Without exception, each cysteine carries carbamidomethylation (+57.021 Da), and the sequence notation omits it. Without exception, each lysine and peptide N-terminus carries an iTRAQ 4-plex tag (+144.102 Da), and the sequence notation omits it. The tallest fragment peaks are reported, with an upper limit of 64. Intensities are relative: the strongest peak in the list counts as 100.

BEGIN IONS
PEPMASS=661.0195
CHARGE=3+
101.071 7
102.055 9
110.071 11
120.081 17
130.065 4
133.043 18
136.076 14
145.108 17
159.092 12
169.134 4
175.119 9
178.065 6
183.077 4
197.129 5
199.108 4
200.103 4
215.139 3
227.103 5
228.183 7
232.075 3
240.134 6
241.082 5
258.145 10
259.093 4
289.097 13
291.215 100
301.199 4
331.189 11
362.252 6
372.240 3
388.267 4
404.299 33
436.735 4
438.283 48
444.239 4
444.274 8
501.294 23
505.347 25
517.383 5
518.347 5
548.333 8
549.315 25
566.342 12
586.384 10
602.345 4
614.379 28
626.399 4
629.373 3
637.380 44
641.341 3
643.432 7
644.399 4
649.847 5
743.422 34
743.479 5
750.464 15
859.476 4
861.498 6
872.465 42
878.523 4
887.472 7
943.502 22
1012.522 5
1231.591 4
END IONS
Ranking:
#1 WLGLEEACQLAQFK	0.99
Mods: only the fixed ones; Molecular formula: C85[13C]6H141N21[15N]2O24S; Theoretical neutral mass: 1980.0383 Da; Error: -0.8 ppm; Cleavages seen: 13 of 13; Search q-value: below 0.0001; Source protein: Bis(5'-nucleosyl)-tetraphosphatase [asymmetrical] (Nudt2, P56380); Protein positions: 116-129; Organism: Mus musculus; Residues the ladder does not order: none
Fragment matches: 101.071 -> imm Q, 102.055 -> imm E, 120.081 -> imm F, 133.043 -> imm C(cam), 145.108 -> tag ion, 159.092 -> imm W, 200.103 -> int. AQ, 232.075 -> int. AC, 241.082 -> int. EE-H2O, 259.093 -> int. EE, 289.097 -> int. CQ, 291.215 -> y1, 331.189 -> b1, 438.283 -> y2, 444.274 -> b2, 501.294 -> b3, 548.333 -> y3-H2O, 549.315 -> y3-NH3, 566.342 -> y3, 586.384 -> a4, 614.379 -> b4, 637.380 -> y4, 743.422 -> b5, 750.464 -> y5, 861.498 -> y6-NH3, 872.465 -> b6, 878.523 -> y6, 943.502 -> b7, 1231.591 -> b9

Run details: The sample originates from Mus musculus. The sample: material: sperm; itraq mix: Cmtm4 knockout and wild type. Enzyme: trypsin. Run on Q Exactive.